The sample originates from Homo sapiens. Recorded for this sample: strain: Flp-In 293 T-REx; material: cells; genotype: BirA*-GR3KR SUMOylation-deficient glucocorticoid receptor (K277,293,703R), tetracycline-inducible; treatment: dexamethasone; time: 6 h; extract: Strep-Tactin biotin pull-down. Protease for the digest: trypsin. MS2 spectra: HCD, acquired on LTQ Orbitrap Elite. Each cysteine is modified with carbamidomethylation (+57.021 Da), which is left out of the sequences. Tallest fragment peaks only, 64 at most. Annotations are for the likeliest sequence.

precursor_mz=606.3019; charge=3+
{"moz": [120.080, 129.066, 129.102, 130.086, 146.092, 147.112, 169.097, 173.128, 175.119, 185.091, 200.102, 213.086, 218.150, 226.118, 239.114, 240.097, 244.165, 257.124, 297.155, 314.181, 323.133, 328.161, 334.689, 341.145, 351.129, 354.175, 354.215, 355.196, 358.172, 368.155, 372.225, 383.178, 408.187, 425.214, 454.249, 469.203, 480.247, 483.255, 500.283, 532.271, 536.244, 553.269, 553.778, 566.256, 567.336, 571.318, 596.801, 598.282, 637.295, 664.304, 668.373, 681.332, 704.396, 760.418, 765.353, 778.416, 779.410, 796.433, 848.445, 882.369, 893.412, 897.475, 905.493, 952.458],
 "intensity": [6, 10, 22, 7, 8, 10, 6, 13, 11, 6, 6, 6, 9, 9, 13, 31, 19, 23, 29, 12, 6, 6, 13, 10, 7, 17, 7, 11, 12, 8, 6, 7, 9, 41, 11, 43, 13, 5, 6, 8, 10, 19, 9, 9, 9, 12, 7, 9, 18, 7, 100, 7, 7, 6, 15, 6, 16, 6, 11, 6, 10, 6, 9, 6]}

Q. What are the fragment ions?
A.
147.11  y1+ +K
244.17  y2+ +P
372.23  y3+ +Q
500.28  y4+ +Q
571.32  y5+ +A
668.37  y6+ +P
334.69  y6++
796.43  y7+ +Q
213.09  b2+ +DP
341.15  b3+ +Q
469.20  b4+ +Q
566.26  b5+ +P
637.30  b6+ +A
765.35  b7+ +Q
893.41  b8+ +Q
129.10  y1-H2O+
130.09  y1-NH3+
354.22  y3-H2O+
355.20  y3-NH3+
483.26  y4-NH3+
779.41  y7-NH3+
323.13  b3-H2O+
185.09  a2+
169.10  internal PA
200.10  internal AQ
226.12  internal PQ
257.12  internal QQ
297.16  internal QPA
328.16  internal AQQ
354.18  internal PQQ
425.21  internal QQPA
553.27  internal PAQQQ
681.33  internal PAQQQQ

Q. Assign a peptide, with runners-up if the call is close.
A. DPQQPAQQQQPAQQPK - 99%

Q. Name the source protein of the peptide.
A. Cyclin-K (CCNK, O75909), residues 306 to 321.